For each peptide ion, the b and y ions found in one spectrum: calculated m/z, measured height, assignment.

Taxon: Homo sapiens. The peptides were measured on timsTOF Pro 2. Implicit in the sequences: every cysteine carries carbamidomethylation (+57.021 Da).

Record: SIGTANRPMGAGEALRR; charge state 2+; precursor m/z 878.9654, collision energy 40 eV
    515.341	556 (y4)
    700.374	1000 (b7)
    1057.557	645 (y10)
    1242.590	222 (b13)
    1582.812	556 (b16)

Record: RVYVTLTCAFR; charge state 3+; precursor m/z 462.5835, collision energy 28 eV
    322.187	330 (y2)
    393.224	851 (y3)
    419.240	1000 (b3)
    518.309	585 (b4)
    553.255	702 (y4)
    619.356	426 (b5)
    654.303	542 (y5)
    732.440	277 (b6)
    767.387	266 (y6)
    868.435	138 (y7)

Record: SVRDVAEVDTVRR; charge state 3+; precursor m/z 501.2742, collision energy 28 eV
    229.622	310 (b4²⁺)
    266.172	684 (y4²⁺)
    323.685	361 (y5²⁺)
    343.209	142 (b3)
    373.219	749 (y6²⁺)
    379.196	374 (b7²⁺)
    428.730	135 (b8²⁺)
    437.741	264 (y7²⁺)
    458.236	626 (b4)
    473.259	258 (y8²⁺)
    486.243	245 (b9²⁺)
    522.793	413 (y9²⁺)
    531.336	65 (y4)
    557.304	471 (b5)
    580.307	787 (y10²⁺)
    628.341	342 (b6)
    646.363	645 (y5)
    664.352	394 (b12²⁺)
    745.432	71 (y6)
    757.384	1000 (b7)
    874.474	310 (y7)
    945.511	135 (y8)
    971.479	671 (b9)

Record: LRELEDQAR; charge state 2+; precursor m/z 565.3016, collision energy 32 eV
    270.192	531 (b2)
    374.215	271 (y3)
    489.242	309 (y4)
    512.319	790 (b4)
    618.284	1000 (y5)
    641.362	271 (b5)
    731.368	123 (y6)
    756.389	926 (b6)
    860.411	506 (y7)
    955.484	420 (b8)

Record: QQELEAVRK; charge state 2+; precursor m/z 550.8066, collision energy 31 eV
    303.214	255 (y2)
    386.167	143 (b3)
    402.282	292 (y3)
    473.319	596 (y4)
    499.251	317 (b4)
    602.362	1000 (y5)
    715.446	441 (y6)
    844.489	342 (y7)
    972.547	217 (y8)

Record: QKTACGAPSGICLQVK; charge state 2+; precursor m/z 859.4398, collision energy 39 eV
    429.246	614 (b4)
    589.276	557 (b5)
    647.354	600 (y5)
    717.335	143 (b7)
    1001.545	414 (y9)
    1072.582	529 (y10)
    1129.603	657 (y11)
    1289.634	186 (y12)
    1360.671	1000 (y13)